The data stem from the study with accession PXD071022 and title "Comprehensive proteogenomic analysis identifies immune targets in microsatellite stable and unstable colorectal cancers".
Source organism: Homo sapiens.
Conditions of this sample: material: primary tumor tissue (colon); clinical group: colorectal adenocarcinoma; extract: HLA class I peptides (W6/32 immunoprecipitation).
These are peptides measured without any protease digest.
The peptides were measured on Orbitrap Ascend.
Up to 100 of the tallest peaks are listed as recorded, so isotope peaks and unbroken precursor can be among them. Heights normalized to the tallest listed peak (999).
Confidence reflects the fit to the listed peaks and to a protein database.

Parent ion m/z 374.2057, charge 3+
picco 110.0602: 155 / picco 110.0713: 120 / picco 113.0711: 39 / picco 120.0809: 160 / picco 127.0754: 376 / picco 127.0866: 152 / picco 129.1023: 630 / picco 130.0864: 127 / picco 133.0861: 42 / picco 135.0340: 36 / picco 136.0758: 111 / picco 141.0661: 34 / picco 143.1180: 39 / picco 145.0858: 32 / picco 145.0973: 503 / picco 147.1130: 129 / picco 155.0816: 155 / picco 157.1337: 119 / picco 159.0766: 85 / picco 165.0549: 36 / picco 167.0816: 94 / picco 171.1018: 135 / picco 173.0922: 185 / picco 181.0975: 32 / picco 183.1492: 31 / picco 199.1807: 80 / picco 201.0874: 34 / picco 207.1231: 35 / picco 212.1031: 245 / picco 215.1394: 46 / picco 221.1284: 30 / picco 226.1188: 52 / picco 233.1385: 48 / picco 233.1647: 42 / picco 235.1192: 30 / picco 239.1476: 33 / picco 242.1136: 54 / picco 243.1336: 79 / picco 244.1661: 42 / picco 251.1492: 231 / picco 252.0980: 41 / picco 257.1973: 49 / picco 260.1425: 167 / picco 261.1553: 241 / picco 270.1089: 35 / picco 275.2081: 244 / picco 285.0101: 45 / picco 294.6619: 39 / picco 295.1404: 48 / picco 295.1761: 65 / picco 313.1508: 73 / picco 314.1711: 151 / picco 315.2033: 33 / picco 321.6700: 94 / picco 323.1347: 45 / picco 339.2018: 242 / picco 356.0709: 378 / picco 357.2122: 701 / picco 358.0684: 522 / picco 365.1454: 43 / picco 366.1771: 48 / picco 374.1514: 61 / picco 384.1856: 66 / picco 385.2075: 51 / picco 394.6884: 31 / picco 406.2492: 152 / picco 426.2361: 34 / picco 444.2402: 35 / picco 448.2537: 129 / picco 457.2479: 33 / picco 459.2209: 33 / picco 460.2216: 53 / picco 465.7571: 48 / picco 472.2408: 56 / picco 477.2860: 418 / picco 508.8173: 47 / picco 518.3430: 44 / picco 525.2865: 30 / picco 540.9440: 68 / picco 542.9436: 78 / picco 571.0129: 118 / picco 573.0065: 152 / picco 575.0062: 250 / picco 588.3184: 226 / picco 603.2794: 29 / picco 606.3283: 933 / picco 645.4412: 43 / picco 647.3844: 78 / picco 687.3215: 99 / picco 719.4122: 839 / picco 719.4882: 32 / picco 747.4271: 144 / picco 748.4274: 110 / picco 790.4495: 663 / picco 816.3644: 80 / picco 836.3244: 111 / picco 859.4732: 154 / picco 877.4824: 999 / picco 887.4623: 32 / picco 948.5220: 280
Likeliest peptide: ATASAIEAMKK
Estimated confidence: secure
Chemical formula: C47H85N13O16S | Monoisotopic mass: 1119.5958 Da | Backbone bonds with an ion: 10 of 10 | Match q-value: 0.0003 | Protein's organism: Homo sapiens
Annotated peaks: y1 = 147.1130; y2 = 275.2081; y3 = 406.2492; y4 = 477.2860; y4++ = 239.1476; y5 = 606.3283; y6 = 719.4122; y7 = 790.4495; y8 = 877.4824; y9 = 948.5220; y10++ = 525.2865; b2 = 173.0922; y1-H2O = 129.1023; y1-NH3 = 130.0864; y2-H2O = 257.1973; y5-H2O = 588.3184; y5-H2O++ = 294.6619; y8-H2O = 859.4732; y9-H2O++ = 465.7571; b2-H2O = 155.0816; b3-H2O = 226.1188; b4-H2O = 313.1508; b5-H2O = 384.1856; a2 = 145.0973; internal-AS-H2O = 141.0661; internal-AS = 159.0766; internal-EA = 201.0874; internal-IE-CO = 215.1394; internal-IE = 243.1336; internal-MK = 260.1425; internal-AIE = 314.1711; internal-AIEA = 385.2075; internal-EAMK = 460.2216